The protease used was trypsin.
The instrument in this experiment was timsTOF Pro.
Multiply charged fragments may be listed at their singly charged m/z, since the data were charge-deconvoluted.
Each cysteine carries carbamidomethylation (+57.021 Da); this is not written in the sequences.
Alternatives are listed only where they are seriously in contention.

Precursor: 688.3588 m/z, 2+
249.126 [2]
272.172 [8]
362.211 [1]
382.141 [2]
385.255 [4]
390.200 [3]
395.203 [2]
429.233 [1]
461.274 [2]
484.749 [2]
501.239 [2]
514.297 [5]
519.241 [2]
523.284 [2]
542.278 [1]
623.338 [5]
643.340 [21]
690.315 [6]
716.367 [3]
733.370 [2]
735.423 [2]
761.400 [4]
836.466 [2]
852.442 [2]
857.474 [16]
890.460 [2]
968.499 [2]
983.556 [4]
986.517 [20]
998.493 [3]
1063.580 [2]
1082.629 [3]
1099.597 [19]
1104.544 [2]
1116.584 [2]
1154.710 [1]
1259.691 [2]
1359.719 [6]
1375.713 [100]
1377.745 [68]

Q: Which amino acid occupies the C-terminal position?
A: R (arginine).

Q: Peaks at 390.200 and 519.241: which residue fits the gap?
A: The separation is 129.041, consistent with glutamate (E) at residue mass 129.043.

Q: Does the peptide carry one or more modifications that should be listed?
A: Yes, specifically hydroxyisobutyrylation on K5.

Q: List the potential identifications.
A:
#1 EFLEK[hydroxyisobutyryl]EELPR | good, 90%

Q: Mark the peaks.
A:
ion	m/z
y2	272.172
y3	385.255
y4	514.297
y5	643.340
y6	857.474
y6++	429.233
y7	986.517
y8	1099.597
b3	390.200
b4	519.241
b5	733.370
b8	1104.544
y7-H2O	968.499
y7-H2O++	484.749
b4-H2O	501.239
a2	249.126
a3	362.211
parent	1375.713

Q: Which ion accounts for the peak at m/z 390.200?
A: It is b3 at m/z 390.200: the first 3 residues (EFL), charge 1+.

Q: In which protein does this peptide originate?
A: Sorting nexin-1 (Snx1, Q9WV80), residues 263 to 272.